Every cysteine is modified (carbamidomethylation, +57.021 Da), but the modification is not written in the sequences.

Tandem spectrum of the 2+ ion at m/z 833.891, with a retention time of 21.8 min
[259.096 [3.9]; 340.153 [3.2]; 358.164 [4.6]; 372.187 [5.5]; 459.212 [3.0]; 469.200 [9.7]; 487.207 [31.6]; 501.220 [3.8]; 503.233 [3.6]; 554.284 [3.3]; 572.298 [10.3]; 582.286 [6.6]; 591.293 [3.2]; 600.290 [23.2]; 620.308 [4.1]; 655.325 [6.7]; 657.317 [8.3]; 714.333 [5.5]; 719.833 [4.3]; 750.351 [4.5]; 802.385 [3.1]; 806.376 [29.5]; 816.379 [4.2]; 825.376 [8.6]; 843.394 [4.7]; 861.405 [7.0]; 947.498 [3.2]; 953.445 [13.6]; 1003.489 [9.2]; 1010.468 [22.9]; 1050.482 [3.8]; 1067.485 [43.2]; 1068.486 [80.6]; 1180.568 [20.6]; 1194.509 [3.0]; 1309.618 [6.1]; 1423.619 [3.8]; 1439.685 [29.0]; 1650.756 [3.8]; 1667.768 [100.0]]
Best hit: EVEEIGGFGQ[Deamidated]M[Oxidation]TQPK - very likely, 95%
Mods: deamidation on Q10 and oxidation on M11
Elemental formula: C71H111N17O27S
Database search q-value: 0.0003
Species: Phytophthora nicotianae
Neutral mass: 1665.767 Da
Residues the ladder does not order: E1-V2, G9-Q10, T12-Q13, P14-K15
Fragment matches:
1067.485 → y10
487.207 → b4
806.376 → y7
600.290 → b5
1010.468 → y9
1180.568 → y11
953.445 → y8
572.298 → a5
469.200 → b4-H2O
1003.489 → y10-CH4SO
825.376 → precursor-NH3++
657.317 → b6
861.405 → b8
582.286 → b5-H2O
1309.618 → y12
714.333 → b7
843.394 → b8-H2O
358.164 → b3
719.833 → y13++
620.308 → y5
259.096 → int. EE
1423.619 → b13
340.153 → b3-H2O
459.212 → a4
1194.509 → b11

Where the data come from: Sample organism: Phytophthora nicotianae. Recorded for this sample: material: zoospore flagella membrane fraction; time: zoospore stage; medium: V8 liquid medium, then 2% water agar for 7 days, zoospores released in water; extract: membrane-enriched (Mem-PER), SDS-PAGE gel band in-gel tryptic digest. Proteolysis: trypsin. Instrument used: timsTOF Pro.